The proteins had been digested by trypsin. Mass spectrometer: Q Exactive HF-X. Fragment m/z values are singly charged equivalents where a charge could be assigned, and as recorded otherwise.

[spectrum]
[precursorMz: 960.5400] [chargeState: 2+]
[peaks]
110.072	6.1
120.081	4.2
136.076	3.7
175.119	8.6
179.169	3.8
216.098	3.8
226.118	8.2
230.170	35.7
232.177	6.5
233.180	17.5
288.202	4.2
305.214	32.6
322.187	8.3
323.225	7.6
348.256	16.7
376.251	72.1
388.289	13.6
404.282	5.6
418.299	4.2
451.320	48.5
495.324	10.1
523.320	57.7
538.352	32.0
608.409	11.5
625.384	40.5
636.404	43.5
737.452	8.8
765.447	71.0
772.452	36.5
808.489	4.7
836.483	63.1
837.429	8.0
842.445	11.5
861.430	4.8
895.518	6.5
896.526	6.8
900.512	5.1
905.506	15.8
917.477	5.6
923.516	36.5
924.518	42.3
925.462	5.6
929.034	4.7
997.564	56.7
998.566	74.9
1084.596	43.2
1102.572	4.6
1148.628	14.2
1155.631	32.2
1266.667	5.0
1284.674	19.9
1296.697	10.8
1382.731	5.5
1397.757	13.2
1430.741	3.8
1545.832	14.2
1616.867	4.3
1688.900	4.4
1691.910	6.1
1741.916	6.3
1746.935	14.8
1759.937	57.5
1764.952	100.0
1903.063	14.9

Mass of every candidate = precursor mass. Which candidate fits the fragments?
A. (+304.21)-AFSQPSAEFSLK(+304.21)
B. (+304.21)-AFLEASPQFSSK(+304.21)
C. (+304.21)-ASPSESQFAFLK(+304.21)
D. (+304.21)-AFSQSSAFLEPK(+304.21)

Best fit: B

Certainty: confident, 99%
Peak identities: y(1) 451.320; y(2) 538.352; y(3) 625.384; y(4) 772.452; y(5) 900.512; y(6) 997.564; y(7) 1084.596; y(8) 1155.631; y(9) 1284.674; y(10) 1397.757; b(1) 376.251; b(2) 523.320; b(3) 636.404; b(4) 765.447; b(5) 836.483; b(6) 923.516; b(8) 1148.628; b(10) 1382.731; y(9)-H2O 1266.667; b(6)-H2O 905.506; a(1) 348.256; a(2) 495.324; a(3) 608.409; a(4) 737.452; a(5) 808.489; a(6) 895.518; int PQ 226.118; imm F 120.081; intact tag 305.214; a(6) isotope 896.526; b(6) isotope 924.518